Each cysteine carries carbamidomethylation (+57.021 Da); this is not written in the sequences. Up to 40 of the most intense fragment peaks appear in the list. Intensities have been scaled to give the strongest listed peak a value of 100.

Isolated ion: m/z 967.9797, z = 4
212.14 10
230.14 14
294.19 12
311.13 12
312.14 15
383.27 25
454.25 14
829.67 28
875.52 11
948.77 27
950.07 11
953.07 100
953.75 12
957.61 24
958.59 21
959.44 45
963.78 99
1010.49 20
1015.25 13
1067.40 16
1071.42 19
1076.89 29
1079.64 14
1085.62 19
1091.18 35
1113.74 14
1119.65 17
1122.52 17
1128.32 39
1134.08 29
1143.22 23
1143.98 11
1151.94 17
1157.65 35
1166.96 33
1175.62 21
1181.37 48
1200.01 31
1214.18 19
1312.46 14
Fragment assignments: [(1071.42, "y9"), (1015.25, "y17^2"), (1312.46, "y22^2"), (875.52, "y22^3"), (1010.49, "y25^3 +NYQ"), (1067.40, "y26^3 +K(carb)"), (1091.18, "y27^3 +A"), (1157.65, "y29^3 +AQ"), (1181.37, "y30^3 +A"), (1214.18, "y31^3 +V"), (230.14, "b2 +QT"), (212.14, "b2-18"), (311.13, "b3-18"), (312.14, "b3-17"), (454.25, "b5-17"), (383.27, "b4-17 or y3-18"), (829.67, "y7 or y21^3"), (963.78, "prec-18^4")]
Matches: {"QTVAAQAK(carb)NYQHEAEQLQESLEEEIEGKNEILR": "35%"}
Observed mass: 3867.890 Da

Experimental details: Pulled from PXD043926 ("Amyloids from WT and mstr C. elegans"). Sample from Caenorhabditis elegans. The study profiles the amyloid proteome of Caenorhabditis elegans, comparing wild-type (N2) worms with an mstr strain. Amyloids were enriched from young adult worms and analysed by bottom-up proteomics. Sample conditions: strain: N2; genotype: wild type; material: whole worms; time: young adult; extract: amyloid enrichment (water-recovered, NaCl-precipitated insoluble fraction). The protein sample was treated with trypsin for digestion. Tandem mass spectra were obtained on Orbitrap Fusion Lumos by means of HCD fragmentation. Fragment tolerance: 0.5 m/z.